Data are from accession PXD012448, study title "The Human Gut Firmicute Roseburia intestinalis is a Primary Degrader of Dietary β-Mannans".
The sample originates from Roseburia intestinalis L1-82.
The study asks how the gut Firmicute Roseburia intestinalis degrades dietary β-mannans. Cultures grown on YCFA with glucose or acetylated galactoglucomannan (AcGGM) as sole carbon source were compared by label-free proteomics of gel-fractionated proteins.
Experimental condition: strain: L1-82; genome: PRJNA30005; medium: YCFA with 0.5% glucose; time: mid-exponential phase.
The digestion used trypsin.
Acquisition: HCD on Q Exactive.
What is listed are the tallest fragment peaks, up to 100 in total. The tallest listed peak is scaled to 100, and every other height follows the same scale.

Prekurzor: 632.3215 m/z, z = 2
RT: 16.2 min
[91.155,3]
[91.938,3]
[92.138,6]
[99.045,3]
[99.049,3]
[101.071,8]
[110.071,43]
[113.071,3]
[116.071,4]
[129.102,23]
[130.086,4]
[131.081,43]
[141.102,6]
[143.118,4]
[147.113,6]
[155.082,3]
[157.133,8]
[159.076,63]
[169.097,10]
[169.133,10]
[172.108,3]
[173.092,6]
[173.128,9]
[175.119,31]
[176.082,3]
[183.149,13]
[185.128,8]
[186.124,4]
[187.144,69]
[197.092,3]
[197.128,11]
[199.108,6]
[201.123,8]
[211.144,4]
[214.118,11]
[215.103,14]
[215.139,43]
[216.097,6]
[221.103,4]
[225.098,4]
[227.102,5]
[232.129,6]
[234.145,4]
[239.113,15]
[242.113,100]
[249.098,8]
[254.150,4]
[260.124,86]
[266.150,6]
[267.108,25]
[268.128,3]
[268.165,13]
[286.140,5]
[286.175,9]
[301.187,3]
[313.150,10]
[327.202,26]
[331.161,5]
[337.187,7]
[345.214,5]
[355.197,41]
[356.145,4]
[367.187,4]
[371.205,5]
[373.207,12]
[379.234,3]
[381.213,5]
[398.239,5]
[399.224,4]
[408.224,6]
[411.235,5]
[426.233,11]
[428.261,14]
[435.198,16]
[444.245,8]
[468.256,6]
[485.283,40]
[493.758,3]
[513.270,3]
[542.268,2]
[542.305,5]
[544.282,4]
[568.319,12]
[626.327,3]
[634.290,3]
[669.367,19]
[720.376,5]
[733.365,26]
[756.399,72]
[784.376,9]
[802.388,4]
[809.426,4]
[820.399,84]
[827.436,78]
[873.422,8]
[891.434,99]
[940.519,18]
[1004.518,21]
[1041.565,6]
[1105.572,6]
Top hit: SATLASTM(ox)GPGVR
Assignment confidence: 99%
Monoisotopic mass: 1262.6289 Da
Precursor error: -0.3 ppm
Matched intensity: 72%
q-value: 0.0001
Protein: Large ribosomal subunit protein uL1 (rplA, C7G6S5)
Taxon: Roseburia intestinalis
Fragment annotation:
| m/z | ion |
|---|---|
| 175.12 | y1+ |
| 428.26 | y4+ |
| 485.28 | y5+ |
| 733.37 | y7+ |
| 367.19 | y7++ |
| 820.40 | y8+ |
| 891.43 | y9+ |
| 1004.52 | y10+ |
| 1105.57 | y11+ |
| 159.08 | b2+ |
| 260.12 | b3+ |
| 373.21 | b4+ |
| 444.25 | b5+ |
| 411.24 | y4-NH3+ |
| 468.26 | y5-NH3+ |
| 568.32 | y6-CH4SO+ |
| 669.37 | y7-CH4SO+ |
| 756.40 | y8-CH4SO+ |
| 802.39 | y8-H2O+ |
| 827.44 | y9-CH4SO+ |
| 873.42 | y9-H2O+ |
| 940.52 | y10-CH4SO+ |
| 493.76 | y10-H2O++ |
| 1041.57 | y11-CH4SO+ |
| 544.28 | y11-H2O++ |
| 242.11 | b3-H2O+ |
| 355.20 | b4-H2O+ |
| 426.23 | b5-H2O+ |
| 513.27 | b6-H2O+ |
| 131.08 | a2+ |
| 232.13 | a3+ |
| 345.21 | a4+ |
| 155.08 | int. GP |
| 157.13 | int. LA-CO |
| 173.09 | int. AT |
| 185.13 | int. LA |
| 187.14 | int. TL-CO |
| 197.13 | int. TL-H2O |
| 215.14 | int. TL |
| 254.15 | int. PGV |
| 268.17 | int. ATL-H2O |
| 286.18 | int. ATL |